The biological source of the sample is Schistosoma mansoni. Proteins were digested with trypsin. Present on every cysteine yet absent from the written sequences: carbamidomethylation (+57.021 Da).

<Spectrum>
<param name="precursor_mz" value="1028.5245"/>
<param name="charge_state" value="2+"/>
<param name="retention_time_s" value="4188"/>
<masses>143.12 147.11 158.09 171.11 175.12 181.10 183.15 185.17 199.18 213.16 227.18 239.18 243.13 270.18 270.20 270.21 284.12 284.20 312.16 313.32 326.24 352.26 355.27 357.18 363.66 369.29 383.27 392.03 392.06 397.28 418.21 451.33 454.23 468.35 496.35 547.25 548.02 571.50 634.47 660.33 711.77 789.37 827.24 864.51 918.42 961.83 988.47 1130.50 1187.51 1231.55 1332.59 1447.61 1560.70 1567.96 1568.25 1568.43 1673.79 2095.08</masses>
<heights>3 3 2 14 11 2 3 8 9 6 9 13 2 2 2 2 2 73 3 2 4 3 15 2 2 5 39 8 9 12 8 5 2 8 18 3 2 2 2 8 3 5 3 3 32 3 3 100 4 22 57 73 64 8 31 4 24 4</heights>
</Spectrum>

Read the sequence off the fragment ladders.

From precursor m/z 1028.5245 and charge 2+, the neutral mass comes to 2055.034 Da.

Start at 19.018 (water plus a proton) and follow the y series from the C-terminus:
y1 175.12: +156.10 = R
y3 418.21: +243.09 = a gap that could be D + Q, or E + N, or G + W
y4 547.25: +129.04 = E
y5 660.33: +113.08 = L/I
y6 789.37: +129.04 = E
y7 918.42: +129.05 = E
y9 1130.50: +212.08 = a gap that could be D + P
y10 1231.55: +101.05 = T
y11 1332.59: +101.04 = T
y12 1447.61: +115.02 = D
y13 1560.70: +113.09 = L/I
y14 1673.79: +113.09 = L/I
From the last y ion to the intact peptide (MH+): 382.25 = residues not identified by this step

The b series is read from the N-terminus and starts from a proton (1.007):
b2 171.11: +170.10 = a gap that could be A + V, or G + L/I
b3 284.20: +113.09 = L/I
b4 383.27: +99.07 = V
b5 496.35: +113.08 = L/I

Result: [gap 170.10]LVLLDTT[gap 212.08]EELE[gap 243.09]R, incomplete where a mass is shown. I and L are not distinguished.

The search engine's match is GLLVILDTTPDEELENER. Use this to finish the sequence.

GL weighs 170.106, for the gap of 170.10.
PD weighs 212.080, for the gap of 212.08.
NE weighs 243.086, for the gap of 243.09.
Whole peptide: calculated 2055.037 Da, measured 2055.034.

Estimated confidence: 99%
Fragment ions: 143.12 = a2+, 158.09 = y1-NH3+, 171.11 = b2+, 175.12 = y1+, 185.17 = LV-CO internal, 199.18 = LL-CO internal, 213.16 = LV internal, 227.18 = LL internal, 243.13 = EL internal, 284.20 = b3+, 326.24 = LLV internal, 355.27 = a4+, 357.18 = LEN internal, 383.27 = b4+, 418.21 = y3+, 468.35 = a5+, 496.35 = b5+, 547.25 = y4+, 660.33 = y5+, 789.37 = y6+, 918.42 = y7+, 1130.50 = y9+, 1231.55 = y10+, 1332.59 = y11+, 1447.61 = y12+, 1560.70 = y13+, 1673.79 = y14+